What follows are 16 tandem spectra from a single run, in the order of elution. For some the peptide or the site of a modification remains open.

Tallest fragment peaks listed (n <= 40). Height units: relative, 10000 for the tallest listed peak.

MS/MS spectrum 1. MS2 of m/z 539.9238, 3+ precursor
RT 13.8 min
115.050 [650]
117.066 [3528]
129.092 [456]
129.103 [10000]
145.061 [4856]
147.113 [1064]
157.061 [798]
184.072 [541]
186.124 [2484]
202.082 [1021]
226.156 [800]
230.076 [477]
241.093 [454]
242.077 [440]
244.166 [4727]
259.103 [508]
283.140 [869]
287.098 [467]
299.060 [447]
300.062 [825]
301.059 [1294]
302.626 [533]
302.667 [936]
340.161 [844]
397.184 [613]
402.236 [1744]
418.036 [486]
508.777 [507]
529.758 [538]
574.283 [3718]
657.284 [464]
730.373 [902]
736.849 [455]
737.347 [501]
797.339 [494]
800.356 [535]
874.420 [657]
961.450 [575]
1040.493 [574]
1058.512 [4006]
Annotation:
129.103,y1-H2O
145.061,b2
244.166,y2
1058.512,y12
574.283,y6
117.066,a2
186.124,int(GK)
402.236,y4
147.113,y1
202.082,b3
730.373,y8
226.156,y2-H2O
874.420,y10
115.050,int(GG)
961.450,y11
1040.493,y12-H2O
184.072,b3-H2O
529.758,y12++
800.356,b10
259.103,b4
737.347,y17++ isotope
230.076,int(GGD)
287.098,int(GGGD)
736.849,y17++
241.093,b4-H2O
Possible identities:
- SGGGDGKPSGSGVGDSAPK with an M+1 precursor (prob. 0.99)
Mods: none | Calculated mass: 1615.7438 Da | Cleavages seen: 12 of 18 | From protein: RNA recognition motif RNP 1 (EmuJ_000899300, A0A068YDH2)

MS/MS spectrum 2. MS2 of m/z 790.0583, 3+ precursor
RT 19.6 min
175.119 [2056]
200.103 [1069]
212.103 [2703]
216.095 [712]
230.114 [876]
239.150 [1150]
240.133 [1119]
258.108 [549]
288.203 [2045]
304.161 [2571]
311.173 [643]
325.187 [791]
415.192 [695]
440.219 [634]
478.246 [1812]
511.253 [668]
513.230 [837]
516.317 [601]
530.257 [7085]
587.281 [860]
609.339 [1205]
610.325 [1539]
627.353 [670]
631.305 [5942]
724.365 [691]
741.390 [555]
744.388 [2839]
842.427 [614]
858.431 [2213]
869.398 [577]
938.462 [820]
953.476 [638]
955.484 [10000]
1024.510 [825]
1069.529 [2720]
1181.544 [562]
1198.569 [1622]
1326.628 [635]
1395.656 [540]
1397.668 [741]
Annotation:
955.484,y8
530.257,y4
631.305,y5
744.388,y6
1069.529,y9
212.103,int(NP)
304.161,y2
858.431,y7
175.119,y1
478.246,y8++
1198.569,y10
610.325,b6-NH3
609.339,b6-H2O
239.150,b2-H2O
240.133,b2-NH3
200.103,int(QA)
230.114,int(TQ)
513.230,y4-NH3
1024.510,b10-NH3
938.462,y8-NH3
325.187,int(PNI)
1397.668,y12
415.192,y3-H2O
724.365,b7-NH3
511.253,b5-NH3
311.173,b3-NH3
953.476,b9-NH3
1326.628,y11
440.219,b4-NH3
1181.544,y10-NH3
741.390,b7
258.108,int(QE)
1395.656,b13-NH3
Possible identities:
- QKAEAVNTQAQENPNITPEER with an M+1 precursor (prob. 0.99)
Mods: none | Calculated mass: 2366.1462 Da | Cleavages seen: 12 of 20 | From protein: Thyroid hormone receptor interactor 10 (EmuJ_000125900, A0A087VYS2)

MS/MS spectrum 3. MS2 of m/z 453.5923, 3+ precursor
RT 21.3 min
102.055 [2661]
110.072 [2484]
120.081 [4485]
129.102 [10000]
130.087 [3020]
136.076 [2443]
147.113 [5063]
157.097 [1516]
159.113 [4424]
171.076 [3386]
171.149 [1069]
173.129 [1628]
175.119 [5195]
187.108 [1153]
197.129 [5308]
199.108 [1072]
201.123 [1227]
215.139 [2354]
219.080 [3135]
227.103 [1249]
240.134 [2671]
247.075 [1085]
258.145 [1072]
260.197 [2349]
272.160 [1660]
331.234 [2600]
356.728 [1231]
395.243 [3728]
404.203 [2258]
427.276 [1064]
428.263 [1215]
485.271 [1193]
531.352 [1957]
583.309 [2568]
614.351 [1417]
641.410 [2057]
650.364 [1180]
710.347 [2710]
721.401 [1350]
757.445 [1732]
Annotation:
129.102,y1-H2O
147.113,y1
130.087,y1-NH3
102.055,a1
331.234,y3
583.309,b5-H2O
215.139,a2
260.197,y2
531.352,y5
757.445,y7
272.160,int(TVA)
Possible identities:
- ELEKTPETVALK with an M+1 precursor (prob. 0.90)
Mods: none | Calculated mass: 1356.7500 Da | Cleavages seen: 5 of 11 | From protein: Calcium-transporting ATPase (EmuJ_001191500, A0A068XUQ1)

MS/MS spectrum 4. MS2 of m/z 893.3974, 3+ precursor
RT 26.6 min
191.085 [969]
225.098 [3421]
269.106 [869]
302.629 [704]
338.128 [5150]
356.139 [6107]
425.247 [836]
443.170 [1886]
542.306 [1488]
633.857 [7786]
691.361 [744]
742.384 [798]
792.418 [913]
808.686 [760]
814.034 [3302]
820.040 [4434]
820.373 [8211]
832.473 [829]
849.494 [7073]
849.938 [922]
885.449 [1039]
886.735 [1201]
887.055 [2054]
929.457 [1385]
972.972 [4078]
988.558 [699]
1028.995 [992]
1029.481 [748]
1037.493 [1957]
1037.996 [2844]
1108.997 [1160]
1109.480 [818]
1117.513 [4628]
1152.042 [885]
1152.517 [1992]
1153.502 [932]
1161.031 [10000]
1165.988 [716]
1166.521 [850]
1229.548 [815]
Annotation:
1161.031,y20++
820.373,y21+++ isotope
633.857,y11++
849.494,y8
356.139,b3
338.128,b3-H2O
1117.513,y19++
820.040,y21+++
972.972,y17++
225.098,int(HS)
1037.996,y18++ isotope
887.055,precursor-NH3+++
1152.517,y20-NH3++
1037.493,y18++
443.170,b4
542.306,y5
929.457,y16++
886.735,precursor-H2O+++
1108.997,y19-NH3++
191.085,a2
792.418,y14++
269.106,int(MH)
425.247,y8++
832.473,y8-NH3
1229.548,y21++
691.361,y12++
1165.988,b20++
988.558,y9-NH3
Possible identities:
- SMHSC(cam)ESC(cam)NTTDNFRPPLPVGNR with an M+2 precursor (prob. 0.99)
Mods: carbamidomethylation on C5 and carbamidomethylation on C8 | Calculated mass: 2675.1639 Da | Cleavages seen: 12 of 22 | From protein: Carbonic anhydrase (EmuJ_000535400, A0A068Y7B2)

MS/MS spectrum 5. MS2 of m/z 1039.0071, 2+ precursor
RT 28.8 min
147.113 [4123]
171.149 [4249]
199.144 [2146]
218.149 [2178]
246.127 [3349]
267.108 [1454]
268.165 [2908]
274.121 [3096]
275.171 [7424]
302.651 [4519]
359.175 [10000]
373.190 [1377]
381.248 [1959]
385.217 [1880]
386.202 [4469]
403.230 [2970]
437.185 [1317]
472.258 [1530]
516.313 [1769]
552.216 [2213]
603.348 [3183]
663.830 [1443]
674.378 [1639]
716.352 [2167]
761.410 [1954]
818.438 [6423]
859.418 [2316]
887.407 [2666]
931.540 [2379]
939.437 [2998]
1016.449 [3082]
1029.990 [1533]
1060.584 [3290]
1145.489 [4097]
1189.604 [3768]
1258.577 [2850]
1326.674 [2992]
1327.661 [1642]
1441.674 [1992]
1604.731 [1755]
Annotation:
359.175,b3
275.171,y3
818.438,y9
386.202,y4-NH3
171.149,a2
147.113,y1
1145.489,b9
1189.604,y12
246.127,int(C(cam)L-CO)
603.348,y6
274.121,int(C(cam)L)
1016.449,b8
939.437,y17++
1326.674,y13
403.230,y4
1258.577,b10
887.407,b7
859.418,y16++
218.149,y2
199.144,b2
1441.674,y14
761.410,y8
385.217,y4-H2O
516.313,y5
674.378,y7
1029.990,precursor-NH3++
472.258,b4
267.108,int(HE)
663.830,y13++
373.190,int(VC(cam)L)
437.185,int(C(cam)LY)
Possible identities:
- VVC(cam)LYDHEEIGSASLQGAK with an M+1 precursor (prob. 0.99)
Mods: carbamidomethylation on C3 | Calculated mass: 2074.9994 Da | Cleavages seen: 17 of 18 | From protein: Aspartyl aminopeptidase (EmuJ_001083400, A0A068YIJ3)

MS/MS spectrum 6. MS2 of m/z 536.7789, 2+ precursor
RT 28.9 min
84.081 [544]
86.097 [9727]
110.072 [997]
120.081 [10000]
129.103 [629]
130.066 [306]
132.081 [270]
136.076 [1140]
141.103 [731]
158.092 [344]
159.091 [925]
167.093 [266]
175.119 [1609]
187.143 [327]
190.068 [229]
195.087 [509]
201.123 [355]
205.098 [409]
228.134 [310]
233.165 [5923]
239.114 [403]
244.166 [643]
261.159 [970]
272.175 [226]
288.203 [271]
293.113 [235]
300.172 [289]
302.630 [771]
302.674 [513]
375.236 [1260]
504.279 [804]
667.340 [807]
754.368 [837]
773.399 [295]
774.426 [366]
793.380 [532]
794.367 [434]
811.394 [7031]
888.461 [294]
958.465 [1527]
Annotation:
120.081,imm F
86.097,imm L/I
811.394,y7
233.165,a2
175.119,y1
958.465,y8
375.236,y3
136.076,imm Y
261.159,b2
754.368,y6
667.340,y5
504.279,y4
793.380,y7-H2O
794.367,y7-NH3
205.098,int(FG)
201.123,int(SL)
158.092,y1-NH3
300.172,b3-H2O
288.203,y2
293.113,int(YE)
Possible identities:
- LFGSYESLR with an M+1 precursor (prob. 0.99)
Mods: none | Calculated mass: 1070.5397 Da | Cleavages seen: 8 of 8 | From protein: Calpain A (EmuJ_000911200, A0A068Y9K5)

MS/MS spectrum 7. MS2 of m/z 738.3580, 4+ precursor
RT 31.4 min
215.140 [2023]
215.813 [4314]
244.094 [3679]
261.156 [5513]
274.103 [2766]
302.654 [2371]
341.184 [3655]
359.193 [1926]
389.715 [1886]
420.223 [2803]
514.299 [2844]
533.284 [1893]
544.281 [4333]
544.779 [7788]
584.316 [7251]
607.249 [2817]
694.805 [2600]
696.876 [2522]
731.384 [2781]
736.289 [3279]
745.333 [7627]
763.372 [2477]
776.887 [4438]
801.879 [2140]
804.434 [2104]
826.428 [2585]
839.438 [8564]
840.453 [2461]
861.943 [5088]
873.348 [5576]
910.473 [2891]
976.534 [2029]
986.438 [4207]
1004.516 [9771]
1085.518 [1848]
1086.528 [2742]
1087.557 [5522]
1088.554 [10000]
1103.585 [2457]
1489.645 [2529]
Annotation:
1004.516,b9
745.333,y13++
584.316,b5
873.348,y7
261.156,y2
986.438,y8
244.094,int(NE)
341.184,b6++
736.289,y6
607.249,y5
694.805,y12++
1489.645,y13
1103.585,b10
801.879,y14++
215.140,int(IT)
389.715,b7++
Possible identities:
- AELNRPPPEVNEITSSEVLHEAC(cam)DNK with an M+2 precursor (prob. 0.95)
Mods: carbamidomethylation on C23 | Calculated mass: 2947.3982 Da | Cleavages seen: 13 of 25 | From protein: protein disulfide-isomerase (EmuJ_001002700, A0A068YG56)

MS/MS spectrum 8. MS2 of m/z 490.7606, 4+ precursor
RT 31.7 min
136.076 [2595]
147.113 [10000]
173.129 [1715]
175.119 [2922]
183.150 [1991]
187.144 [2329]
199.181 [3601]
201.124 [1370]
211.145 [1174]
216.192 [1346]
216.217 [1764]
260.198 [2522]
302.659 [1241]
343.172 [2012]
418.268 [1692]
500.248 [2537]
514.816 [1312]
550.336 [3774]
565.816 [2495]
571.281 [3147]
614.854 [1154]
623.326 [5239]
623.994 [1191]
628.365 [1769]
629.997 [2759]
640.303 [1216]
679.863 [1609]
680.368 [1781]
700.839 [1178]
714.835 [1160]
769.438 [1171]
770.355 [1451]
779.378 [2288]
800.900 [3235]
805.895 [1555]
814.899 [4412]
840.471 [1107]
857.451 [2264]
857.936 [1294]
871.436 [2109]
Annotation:
147.113,y1
814.899,b14++
550.336,y10++
571.281,b5
629.997,y16+++
500.248,int(N(deam)RVE)
260.198,y2
343.172,b3
183.150,int(PL-CO)
418.268,y4
805.895,b14-H2O++
201.124,y4-NH3++
514.816,y9++
211.145,int(PL)
714.835,b12++
614.854,y11++
Possible identities:
- AN(deam)RVEC(cam)EAMRPLISAIK with an M+1 precursor (prob. 0.70)

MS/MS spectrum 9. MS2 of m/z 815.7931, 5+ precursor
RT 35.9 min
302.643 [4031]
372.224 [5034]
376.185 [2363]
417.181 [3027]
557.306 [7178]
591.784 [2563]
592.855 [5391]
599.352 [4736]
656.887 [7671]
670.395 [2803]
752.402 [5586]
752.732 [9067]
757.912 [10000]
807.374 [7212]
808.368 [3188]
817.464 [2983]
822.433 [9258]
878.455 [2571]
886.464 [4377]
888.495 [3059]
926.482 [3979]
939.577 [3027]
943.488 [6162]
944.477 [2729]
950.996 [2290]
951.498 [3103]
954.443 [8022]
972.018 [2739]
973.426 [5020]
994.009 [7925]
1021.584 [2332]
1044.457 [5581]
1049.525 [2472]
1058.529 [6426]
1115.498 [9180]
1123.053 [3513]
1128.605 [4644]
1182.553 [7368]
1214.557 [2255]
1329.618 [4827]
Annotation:
757.912,y13++
822.433,y14++
954.443,b9
994.009,y17++
656.887,y11++
1182.553,b11
807.374,b8
1058.529,y18++
943.488,y16++
592.855,y10++
1329.618,b12
886.464,y15++
1123.053,y19++
817.464,y7-NH3
591.784,b11++
1049.525,b10-H2O
376.185,int(FLD)
Possible identities:
- AIHANENGFLDFINSDAEETNQESDQPRPPAQHIIR with an M+1 precursor (prob. 0.85)
Mods: none | Calculated mass: 4072.9263 Da | Cleavages seen: 13 of 35 | From protein: UV excision repair protein RAD23 (EmuJ_000444000, A0A068XXQ2)

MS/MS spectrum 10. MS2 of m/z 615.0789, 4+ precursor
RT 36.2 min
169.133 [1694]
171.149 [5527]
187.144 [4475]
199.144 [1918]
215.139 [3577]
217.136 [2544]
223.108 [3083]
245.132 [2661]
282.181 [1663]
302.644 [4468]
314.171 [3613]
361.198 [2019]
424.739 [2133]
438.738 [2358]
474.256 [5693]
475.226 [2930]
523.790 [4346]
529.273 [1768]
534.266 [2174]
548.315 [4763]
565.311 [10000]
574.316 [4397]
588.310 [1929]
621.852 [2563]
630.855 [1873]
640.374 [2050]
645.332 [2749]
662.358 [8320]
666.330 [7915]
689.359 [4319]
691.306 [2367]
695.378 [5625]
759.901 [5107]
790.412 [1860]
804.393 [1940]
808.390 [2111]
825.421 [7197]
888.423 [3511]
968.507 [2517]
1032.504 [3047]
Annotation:
565.311,y15+++
662.358,y6
666.330,b6
825.421,y7
474.256,b9++
695.378,b13++
759.901,b14++
548.315,y5
187.144,int(TL-CO)
574.316,b11++
523.790,b10++
215.139,int(TL)
645.332,y6-NH3
621.852,b12-H2O++
438.738,b8++
808.390,y7-NH3
630.855,b12++
529.273,b5
282.181,int(PLA)
Possible identities:
- GRDTVHPLAVTLEELYNGSTRK with an M+1 precursor (prob. 0.99)
Mods: none | Calculated mass: 2455.2819 Da | Cleavages seen: 13 of 21 | From protein: DnaJ subfamily A (EmuJ_000101800, A0A087VYQ3)

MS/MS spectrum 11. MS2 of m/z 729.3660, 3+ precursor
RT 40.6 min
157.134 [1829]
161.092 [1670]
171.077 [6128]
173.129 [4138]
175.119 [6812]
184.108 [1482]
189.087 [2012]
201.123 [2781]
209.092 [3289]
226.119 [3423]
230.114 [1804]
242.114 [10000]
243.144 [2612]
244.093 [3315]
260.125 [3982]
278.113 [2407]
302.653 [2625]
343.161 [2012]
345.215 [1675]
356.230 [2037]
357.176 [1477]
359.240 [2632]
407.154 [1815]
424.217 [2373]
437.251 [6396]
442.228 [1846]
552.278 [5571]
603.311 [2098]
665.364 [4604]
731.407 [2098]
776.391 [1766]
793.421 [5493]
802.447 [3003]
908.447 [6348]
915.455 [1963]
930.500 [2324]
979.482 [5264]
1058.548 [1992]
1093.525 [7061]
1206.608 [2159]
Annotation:
242.114,b3-H2O
1093.525,y9
175.119,y1
437.251,y3
908.447,y7
171.077,b2-H2O
552.278,y4
793.421,y6
979.482,b9
665.364,y5
173.129,int(IS-CO)
260.125,b3
244.093,int(NE)
201.123,int(IS)
278.113,int(YN)
1206.608,b11
189.087,b2
442.228,b5-H2O
407.154,int(YNE)
776.391,y6-NH3
161.092,a2
357.176,int(NEL)
Possible identities:
- STAISLYNELNADQLDYVR with an M+1 precursor (prob. 0.99)
Mods: none | Calculated mass: 2184.0699 Da | Cleavages seen: 11 of 18 | From protein: Elongation factor 2 (EmuJ_000865300, A0A068Y960)

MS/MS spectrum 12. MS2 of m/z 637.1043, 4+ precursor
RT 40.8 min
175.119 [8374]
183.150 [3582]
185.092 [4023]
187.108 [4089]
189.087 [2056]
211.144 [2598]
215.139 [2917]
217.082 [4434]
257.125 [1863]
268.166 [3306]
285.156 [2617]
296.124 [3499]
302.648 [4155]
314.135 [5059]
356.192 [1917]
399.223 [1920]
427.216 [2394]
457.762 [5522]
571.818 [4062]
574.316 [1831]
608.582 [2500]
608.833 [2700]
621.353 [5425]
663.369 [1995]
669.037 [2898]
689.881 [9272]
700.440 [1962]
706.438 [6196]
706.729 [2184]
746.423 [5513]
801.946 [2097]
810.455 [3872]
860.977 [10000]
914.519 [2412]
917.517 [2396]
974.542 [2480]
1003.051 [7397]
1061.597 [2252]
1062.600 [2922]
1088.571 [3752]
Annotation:
860.977,y15++
689.881,y12++
175.119,y1
1003.051,y18++
457.762,y8++
746.423,y13++
621.353,y11++
314.135,int(PSE)
217.082,int(SE)
571.818,y10++
185.092,int(PS)
810.455,y14++
183.150,a2
296.124,int(PSE-H2O)
215.139,int(LT)
669.037,y18+++
608.833,y22++++ isotope
285.156,int(IGN)
211.144,b2
608.582,y22++++
974.542,y17++
914.519,y8
917.517,y16++
427.216,b4
706.729,y19+++
801.946,y14-NH3++
189.087,int(SE-CO)
399.223,a4
356.192,int(LAGN)
574.316,y15+++
Possible identities:
- IPSEIGNLTQLHVLDLAGNRLDR with an M+1 precursor (prob. 0.99)
Mods: none | Calculated mass: 2543.3820 Da | Cleavages seen: 14 of 22 | From protein: Leucine rich repeat (EmuJ_000988700, A0A068YC90)

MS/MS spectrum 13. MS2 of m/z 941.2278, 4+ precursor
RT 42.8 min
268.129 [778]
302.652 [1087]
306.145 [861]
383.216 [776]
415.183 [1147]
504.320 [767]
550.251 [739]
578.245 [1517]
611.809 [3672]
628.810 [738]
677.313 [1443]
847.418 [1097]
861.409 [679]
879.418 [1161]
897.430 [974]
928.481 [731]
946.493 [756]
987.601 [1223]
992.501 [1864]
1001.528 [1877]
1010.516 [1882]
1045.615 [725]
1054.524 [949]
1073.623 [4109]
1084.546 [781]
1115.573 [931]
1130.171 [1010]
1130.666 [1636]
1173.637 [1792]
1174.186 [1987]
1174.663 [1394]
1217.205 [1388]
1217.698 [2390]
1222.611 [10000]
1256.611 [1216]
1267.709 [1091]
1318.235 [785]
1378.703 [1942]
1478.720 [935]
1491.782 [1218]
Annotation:
1222.611,y11
611.809,y11++
1378.703,y13
1010.516,b9
992.501,y18++
578.245,int(PSTEY)
677.313,int(PSTEYV)
1491.782,y14
1256.611,b11-H2O
879.418,b8-H2O
415.183,int(PSTE)
897.430,b8
1054.524,y9
1478.720,b13
306.145,int(TFG)
1084.546,y20++
383.216,y3
628.810,b11-H2O++
Possible identities:
- EVITHDTTLYTFGLPSTEYVLGVPAGNC(cam)VQLHAR with an M+3 precursor (prob. 0.90)
Mods: carbamidomethylation on C28 | Calculated mass: 3757.8774 Da | Cleavages seen: 10 of 33 | From protein: NADH cytochrome b5 reductase 3 (EmuJ_000865900, A0A068YCN9)

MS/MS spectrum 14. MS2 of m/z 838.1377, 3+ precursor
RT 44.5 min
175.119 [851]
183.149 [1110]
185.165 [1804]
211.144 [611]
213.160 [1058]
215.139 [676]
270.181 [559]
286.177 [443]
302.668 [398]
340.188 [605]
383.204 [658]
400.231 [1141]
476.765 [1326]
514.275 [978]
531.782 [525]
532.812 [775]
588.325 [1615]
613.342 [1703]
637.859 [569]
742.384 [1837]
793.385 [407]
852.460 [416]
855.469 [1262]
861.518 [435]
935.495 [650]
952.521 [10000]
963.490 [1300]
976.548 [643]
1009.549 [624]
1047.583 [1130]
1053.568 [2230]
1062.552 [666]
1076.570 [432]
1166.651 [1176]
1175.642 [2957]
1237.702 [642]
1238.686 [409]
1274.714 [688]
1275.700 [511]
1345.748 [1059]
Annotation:
952.521,y8
1175.642,b11
1053.568,y9
742.384,y6
185.165,a2
613.342,y5
588.325,b11++
476.765,y8++
855.469,y7
1166.651,y10
400.231,y3
1047.583,b10
183.149,int(PL-CO)
1345.748,b13
213.160,b2
514.275,y4
175.119,y1
1274.714,b12
215.139,int(LT)
383.204,y3-NH3
935.495,y8-NH3
976.548,b9
211.144,int(PL)
340.188,int(PLE)
637.859,b12++
270.181,b3
286.177,int(ALT)
861.518,b8
Possible identities:
- VIGILDHLDAQVALTPLEVNPQR with an M+1 precursor (prob. 0.99)
Mods: none | Calculated mass: 2510.3857 Da | Cleavages seen: 16 of 22 | From protein: Serine/threonine-protein phosphatase 2A activator (EmuJ_000242700, A0A087W1U2)

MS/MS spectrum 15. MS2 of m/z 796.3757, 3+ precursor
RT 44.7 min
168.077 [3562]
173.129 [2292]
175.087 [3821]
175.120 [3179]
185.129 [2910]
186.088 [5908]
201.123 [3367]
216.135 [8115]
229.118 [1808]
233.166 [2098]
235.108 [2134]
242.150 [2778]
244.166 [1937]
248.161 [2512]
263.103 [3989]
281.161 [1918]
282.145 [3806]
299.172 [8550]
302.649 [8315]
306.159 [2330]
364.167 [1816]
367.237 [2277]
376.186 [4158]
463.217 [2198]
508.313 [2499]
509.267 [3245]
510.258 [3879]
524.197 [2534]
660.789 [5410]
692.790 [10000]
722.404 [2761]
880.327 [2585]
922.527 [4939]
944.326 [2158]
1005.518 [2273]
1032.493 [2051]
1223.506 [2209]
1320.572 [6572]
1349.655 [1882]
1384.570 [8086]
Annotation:
692.790,y12++
299.172,b3
1384.570,y12
1320.572,y12-CH4SO
186.088,b2
660.789,y12-CH4SO++
376.186,int(LDF)
510.258,b5-NH3
282.145,b3-NH3
168.077,b2-H2O
509.267,b5-H2O
880.327,y8-CH4SO
524.197,y4
463.217,int(DFLS)
944.326,y8
281.161,b3-H2O
364.167,y3
Possible identities:
- QGLLDFLSKPPFVM(ox)GSEC(cam)C(cam)GK with an M+1 precursor (prob. 0.90)
Mods: oxidation on M14, carbamidomethylation on C18 and carbamidomethylation on C19 | Calculated mass: 2385.1167 Da | Cleavages seen: 6 of 20 | From protein: Synaptic vesicle membrane protein VAT 1 (EmuJ_000935200, A0A068YH49)

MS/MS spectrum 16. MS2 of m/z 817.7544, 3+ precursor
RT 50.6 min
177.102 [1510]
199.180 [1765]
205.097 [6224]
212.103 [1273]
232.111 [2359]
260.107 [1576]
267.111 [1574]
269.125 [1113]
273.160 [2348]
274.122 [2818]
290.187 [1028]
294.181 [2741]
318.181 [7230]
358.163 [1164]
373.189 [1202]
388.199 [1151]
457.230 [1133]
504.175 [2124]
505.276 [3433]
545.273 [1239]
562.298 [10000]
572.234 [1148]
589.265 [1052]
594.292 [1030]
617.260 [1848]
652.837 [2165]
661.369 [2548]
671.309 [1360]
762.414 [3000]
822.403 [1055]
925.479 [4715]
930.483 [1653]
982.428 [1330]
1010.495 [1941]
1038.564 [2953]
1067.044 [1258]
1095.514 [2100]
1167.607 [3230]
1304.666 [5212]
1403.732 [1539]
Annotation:
562.298,y5
318.181,b3
205.097,b2
1304.666,y11
925.479,y8
505.276,y4
1167.607,y10
762.414,y7
1038.564,y9
274.122,int(LC(cam))
294.181,y2
661.369,y6
232.111,int(C(cam)V-CO)
652.837,y11++
504.175,int(C(cam)VED)
1010.495,y17++
930.483,y16++
260.107,int(C(cam)V)
267.111,int(HE)
1403.732,y12
177.102,a2
212.103,int(PN)
1067.044,y18++
545.273,y5-NH3
373.189,int(LC(cam)V)
358.163,int(EDL)
457.230,int(VEDL)
269.125,int(GPN)
290.187,a3
Possible identities:
- FGILC(cam)VEDLVHEIYTVGPNFK with an M+1 precursor (prob. 0.99)
Mods: carbamidomethylation on C5 | Calculated mass: 2449.2352 Da | Cleavages seen: 14 of 20 | From protein: Large ribosomal subunit protein uL30 (EmuJ_001122900, A0A068YJL4)

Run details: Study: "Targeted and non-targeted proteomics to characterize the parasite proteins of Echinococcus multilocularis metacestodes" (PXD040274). The biological source of the sample is Echinococcus multilocularis. Sample conditions: material: metacestode vesicle tissue; method: nanoLC C18, Q Exactive, data-dependent label-free. The peptides come from proteins digested with trypsin. Method used for fragmentation: HCD.